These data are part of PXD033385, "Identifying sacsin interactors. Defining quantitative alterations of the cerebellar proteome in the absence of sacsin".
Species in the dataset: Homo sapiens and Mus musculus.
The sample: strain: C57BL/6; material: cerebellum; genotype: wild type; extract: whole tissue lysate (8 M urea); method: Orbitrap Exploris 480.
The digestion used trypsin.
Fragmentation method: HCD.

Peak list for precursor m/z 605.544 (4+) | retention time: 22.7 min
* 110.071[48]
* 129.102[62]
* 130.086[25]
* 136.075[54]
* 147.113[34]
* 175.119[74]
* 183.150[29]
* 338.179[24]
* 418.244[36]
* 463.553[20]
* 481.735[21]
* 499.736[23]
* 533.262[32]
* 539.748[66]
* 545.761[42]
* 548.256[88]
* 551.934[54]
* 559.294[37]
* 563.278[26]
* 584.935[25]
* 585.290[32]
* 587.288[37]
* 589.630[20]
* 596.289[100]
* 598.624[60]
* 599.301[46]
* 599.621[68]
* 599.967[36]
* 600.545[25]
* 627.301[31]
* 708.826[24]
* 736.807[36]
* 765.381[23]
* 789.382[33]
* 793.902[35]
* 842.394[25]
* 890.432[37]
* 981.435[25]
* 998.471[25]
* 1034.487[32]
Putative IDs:
#1 RM[Oxidation]TSHPVHQYYLTGAQDGSVR - 99%
Chemical formula: C103H159N33O33S
Calculated mass: 2418.1499 Da
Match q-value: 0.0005
Neutral mass: 2418.147 Da
Fragment assignments: 175.119 y1; 136.075 imm. Y; 110.071 imm. H; 545.761 b9²⁺; 890.432 y9; 418.244 y4; 789.382 y8; 533.262 y5; 627.301 b10²⁺; 563.278 b14³⁺; 708.826 b11²⁺; 765.381 b12²⁺; 481.735 b8²⁺